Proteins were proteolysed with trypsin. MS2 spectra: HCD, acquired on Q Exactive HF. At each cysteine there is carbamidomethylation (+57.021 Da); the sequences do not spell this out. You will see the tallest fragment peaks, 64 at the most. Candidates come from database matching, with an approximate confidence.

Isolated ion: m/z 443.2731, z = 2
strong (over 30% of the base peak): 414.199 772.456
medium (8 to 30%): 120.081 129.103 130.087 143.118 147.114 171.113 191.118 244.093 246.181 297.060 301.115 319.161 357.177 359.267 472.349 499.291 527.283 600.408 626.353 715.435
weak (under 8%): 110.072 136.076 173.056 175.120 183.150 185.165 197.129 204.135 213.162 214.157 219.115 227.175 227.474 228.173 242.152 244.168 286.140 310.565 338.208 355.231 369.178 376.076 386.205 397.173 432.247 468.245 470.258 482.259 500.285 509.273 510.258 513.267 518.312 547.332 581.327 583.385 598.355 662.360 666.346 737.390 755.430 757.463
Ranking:
* LGDQLLVK [high]
Precursor error: -1.7 ppm
Explained intensity: 72%
Bonds covered: 7 of 7
Precursor neutral mass: 884.532 Da
Fragment ions:
| m/z | ion |
|---|---|
| 129.103 | y1-H2O |
| 130.087 | y1-NH3 |
| 143.118 | a2 |
| 147.114 | y1 |
| 171.113 | b2 |
| 173.056 | internal GD |
| 214.157 | internal QL-CO |
| 227.175 | internal LL |
| 242.152 | internal QL |
| 244.093 | internal DQ |
| 246.181 | y2 |
| 286.140 | b3 |
| 301.115 | internal GDQ |
| 355.231 | internal QLL |
| 357.177 | internal DQL |
| 359.267 | y3 |
| 386.205 | a4 |
| 397.173 | b4-NH3 |
| 414.199 | b4 |
| 470.258 | internal DQLL |
| 472.349 | y4 |
| 499.291 | a5 |
| 509.273 | b5-H2O |
| 510.258 | b5-NH3 |
| 527.283 | b5 |
| 583.385 | y5-NH3 |
| 600.408 | y5 |
| 715.435 | y6 |
| 755.430 | y7-NH3 |
| 772.456 | y7 |